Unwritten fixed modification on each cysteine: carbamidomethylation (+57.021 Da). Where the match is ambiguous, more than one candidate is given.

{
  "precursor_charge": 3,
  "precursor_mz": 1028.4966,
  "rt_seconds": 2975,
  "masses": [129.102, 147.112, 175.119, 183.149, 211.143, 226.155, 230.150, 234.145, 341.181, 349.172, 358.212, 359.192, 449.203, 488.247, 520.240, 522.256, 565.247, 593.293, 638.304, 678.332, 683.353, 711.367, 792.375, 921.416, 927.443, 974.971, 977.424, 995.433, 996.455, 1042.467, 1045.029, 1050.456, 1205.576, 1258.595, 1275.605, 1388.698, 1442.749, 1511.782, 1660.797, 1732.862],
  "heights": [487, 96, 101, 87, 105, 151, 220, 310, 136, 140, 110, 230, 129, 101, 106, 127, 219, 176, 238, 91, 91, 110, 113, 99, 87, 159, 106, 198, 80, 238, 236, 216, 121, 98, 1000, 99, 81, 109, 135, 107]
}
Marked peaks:
129.102 y1-H2O
147.112 y1
183.149 int PL-CO
211.143 int PL
226.155 int PK
230.150 b2
234.145 y2
341.181 b3-H2O
349.172 y3
358.212 int PLF
359.192 b3
522.256 b4
565.247 y5
593.293 b5
638.304 y11++
678.332 y6
711.367 int PKEENL
792.375 y7
921.416 y8
977.424 b9-H2O
995.433 b9
1045.029 y20++
1050.456 y9
1205.576 b11
1258.595 y11-NH3
1275.605 y11
1388.698 y12
1660.797 y16
Peptide candidates: {"TKEYASEGEPLFAGGSAIPKEENLSEDSK": "secure, 99%"}
PTMs: none | Formula: C133H207N33O51 | Precursor mass error: +2.0 ppm | Bond coverage: 17 of 28 | Protein: Sex comb on midleg-like protein 2 (SCML2, Q9UQR0) | Residues: 517-545 | Order taken from the database: T1-K2, S6-E9, P10-L11, F12-A13, G14-A17, P19-K20, S25-E26

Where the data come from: Sample from Homo sapiens. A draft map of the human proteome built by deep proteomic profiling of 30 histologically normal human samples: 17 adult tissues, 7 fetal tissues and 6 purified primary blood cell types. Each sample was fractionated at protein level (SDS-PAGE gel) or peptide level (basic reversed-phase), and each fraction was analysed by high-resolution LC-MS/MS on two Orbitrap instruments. Experimental condition: clinical group: histologically normal; time: fetal; material: ovary; extract: basic reversed-phase peptide fractionation; method: basic reversed-phase fractionation, LTQ Orbitrap Elite; fraction: 15. Proteolysis: trypsin. Acquired with HCD fragmentation.